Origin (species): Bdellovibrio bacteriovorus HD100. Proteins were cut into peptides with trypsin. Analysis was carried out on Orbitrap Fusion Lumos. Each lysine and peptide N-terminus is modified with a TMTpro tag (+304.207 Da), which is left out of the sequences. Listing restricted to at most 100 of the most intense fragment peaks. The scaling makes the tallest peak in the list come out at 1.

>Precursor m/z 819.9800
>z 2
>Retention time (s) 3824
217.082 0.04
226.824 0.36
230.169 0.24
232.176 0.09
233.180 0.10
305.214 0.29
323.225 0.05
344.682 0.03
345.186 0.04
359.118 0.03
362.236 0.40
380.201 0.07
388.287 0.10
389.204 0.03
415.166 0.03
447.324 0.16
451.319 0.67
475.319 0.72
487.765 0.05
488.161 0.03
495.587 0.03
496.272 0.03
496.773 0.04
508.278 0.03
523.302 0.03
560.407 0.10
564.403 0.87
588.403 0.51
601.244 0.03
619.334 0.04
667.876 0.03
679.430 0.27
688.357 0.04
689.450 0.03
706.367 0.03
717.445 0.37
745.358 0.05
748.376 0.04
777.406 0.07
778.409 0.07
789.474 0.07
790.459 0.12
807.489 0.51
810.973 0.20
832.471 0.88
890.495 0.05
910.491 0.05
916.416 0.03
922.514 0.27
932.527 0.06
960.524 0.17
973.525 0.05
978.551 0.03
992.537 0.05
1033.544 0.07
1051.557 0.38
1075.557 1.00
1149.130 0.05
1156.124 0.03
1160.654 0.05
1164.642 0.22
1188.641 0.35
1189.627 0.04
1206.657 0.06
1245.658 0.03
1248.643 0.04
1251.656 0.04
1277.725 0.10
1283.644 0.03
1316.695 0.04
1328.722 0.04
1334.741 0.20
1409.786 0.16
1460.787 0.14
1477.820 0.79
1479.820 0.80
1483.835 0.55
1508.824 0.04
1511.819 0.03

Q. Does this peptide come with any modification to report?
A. No.

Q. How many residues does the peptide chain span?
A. A total of 9 residues.

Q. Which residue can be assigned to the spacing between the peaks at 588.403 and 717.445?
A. Here the gap is 129.042, a match for glutamate (E) with its residue mass of 129.043.

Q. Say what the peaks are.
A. b7 1075.56, b5 832.47, y2 564.40, b2 475.32, y1 451.32, y4 807.49, b3 588.40, b1 362.24, y6 1051.56, b4 717.45, b8 1188.64, whole tag 305.21, y5 922.51, y3 679.43, y7 1164.64, parent-H2O++ 810.97, b6 960.52, a2 447.32, y4-NH3 790.46, a3 560.41, y8 1277.73, y4-H2O 789.47, y6-H2O 1033.54, a8 1160.65, internal-EDQD 488.16, a4 689.45, internal-DQD 359.12

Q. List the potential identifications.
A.
* GLIEDQDLK (very strong)

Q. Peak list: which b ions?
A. b1, b2, b3, b4, b5, b6, b7 and b8.

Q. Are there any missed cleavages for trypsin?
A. It has none.

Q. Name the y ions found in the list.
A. y1, y2, y3, y4, y5, y6, y7 and y8.

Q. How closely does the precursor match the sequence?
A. That is an error of -1.9 ppm, since the calculated m/z is 819.9815.